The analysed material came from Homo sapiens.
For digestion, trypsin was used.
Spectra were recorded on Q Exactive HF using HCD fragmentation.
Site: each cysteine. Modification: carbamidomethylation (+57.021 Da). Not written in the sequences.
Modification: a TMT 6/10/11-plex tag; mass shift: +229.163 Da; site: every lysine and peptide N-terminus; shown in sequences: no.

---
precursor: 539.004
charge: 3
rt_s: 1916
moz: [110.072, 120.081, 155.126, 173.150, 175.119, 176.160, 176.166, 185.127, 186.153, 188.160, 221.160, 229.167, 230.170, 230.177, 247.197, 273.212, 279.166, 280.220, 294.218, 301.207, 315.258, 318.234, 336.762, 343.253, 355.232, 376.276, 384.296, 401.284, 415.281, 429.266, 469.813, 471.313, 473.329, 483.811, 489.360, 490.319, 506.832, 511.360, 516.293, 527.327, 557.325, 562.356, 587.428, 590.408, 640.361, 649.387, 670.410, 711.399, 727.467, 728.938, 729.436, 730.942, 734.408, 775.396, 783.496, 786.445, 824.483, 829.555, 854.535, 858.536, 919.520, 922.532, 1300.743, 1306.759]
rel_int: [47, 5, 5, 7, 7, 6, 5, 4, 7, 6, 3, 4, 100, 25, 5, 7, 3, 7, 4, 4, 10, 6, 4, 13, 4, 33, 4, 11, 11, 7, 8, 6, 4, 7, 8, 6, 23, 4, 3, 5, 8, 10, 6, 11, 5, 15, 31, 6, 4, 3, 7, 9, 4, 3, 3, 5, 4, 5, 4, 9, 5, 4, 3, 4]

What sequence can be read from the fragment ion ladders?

The precursor at m/z 539.004 with charge 3+ has a neutral mass of 1613.990 Da.

In the y series, reading runs from the C-terminus and begins at water plus a proton (19.018):
y1 376.276: +357.258 = K(+229.16)
y2 562.356: +186.080 = W
y3 649.387: +87.031 = S
y4 786.445: +137.058 = H
From the final y ion to the full peptide (MH+): 828.55 = a gap, left open

b series, read from the N-terminus, beginning at a proton (1.007):
b1 587.428: +586.421 = K(+229.16) with the terminal +229.16
b3 829.555: +242.127 = a gap (could be E + L/I, in either order)

These singly charged ions give only part of the sequence: K<gap 242.127>HSWK.

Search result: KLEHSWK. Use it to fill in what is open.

242.127 = LE (calculated 242.127)
Its calculated mass is 1613.986 Da, and the precursor gives 1613.990.

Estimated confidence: 0.99
Peak labels: 376.276: y1 | 562.356: y2 | 649.387: y3 | 786.445: y4 | 587.428: b1 | 294.218: b1(2+) | 829.555: b3 | 415.281: b3(2+) | 483.811: b4(2+) | 527.327: b5(2+) | 110.072: immonium H | 230.170: intact tag